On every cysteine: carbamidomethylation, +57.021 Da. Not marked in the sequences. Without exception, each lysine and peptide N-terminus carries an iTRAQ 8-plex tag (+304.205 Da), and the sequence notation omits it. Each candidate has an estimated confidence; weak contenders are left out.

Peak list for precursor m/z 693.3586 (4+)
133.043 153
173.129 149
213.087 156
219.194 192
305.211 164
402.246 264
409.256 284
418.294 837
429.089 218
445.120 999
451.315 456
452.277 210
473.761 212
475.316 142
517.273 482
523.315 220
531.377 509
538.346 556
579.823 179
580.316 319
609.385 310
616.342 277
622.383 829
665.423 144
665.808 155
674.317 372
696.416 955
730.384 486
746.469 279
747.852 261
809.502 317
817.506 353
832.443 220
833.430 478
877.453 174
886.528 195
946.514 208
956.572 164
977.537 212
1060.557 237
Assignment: LISQACVSIFPDSGNFNVDNIR
Confidence: very high
Modifications: only the fixed ones | Elemental formula: C114[13C]7H192N33[15N]O38S | Precursor error: -0.4 ppm | Bond coverage: 12 of 21 | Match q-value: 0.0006 | Source protein: T-complex protein 1 subunit theta (Cct8, D4ACB8) | Residues: 182-203
Peak labels:
| m/z | ion |
|---|---|
| 418.294 | b1 |
| 531.377 | b2 |
| 730.384 | y6 |
| 517.273 | y4 |
| 674.317 | y12^2 |
| 817.506 | b5 |
| 746.469 | b4 |
| 616.342 | y5 |
| 402.246 | y3 |
| 747.852 | y13^2 |
| 977.537 | b6 |
| 877.453 | y7 |
| 305.211 | tag ion |
| 665.808 | y12-NH3^2 |
| 133.043 | Imm-C(cam) |

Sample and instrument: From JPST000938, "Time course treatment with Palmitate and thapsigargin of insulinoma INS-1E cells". Sample: Rattus rattus. Conditions of this sample: material: INS-1E insulinoma cells; strain: INS-1E. Enzymatic digestion was performed using trypsin. The spectra come from LTQ Orbitrap Velos, and fragmentation was by HCD.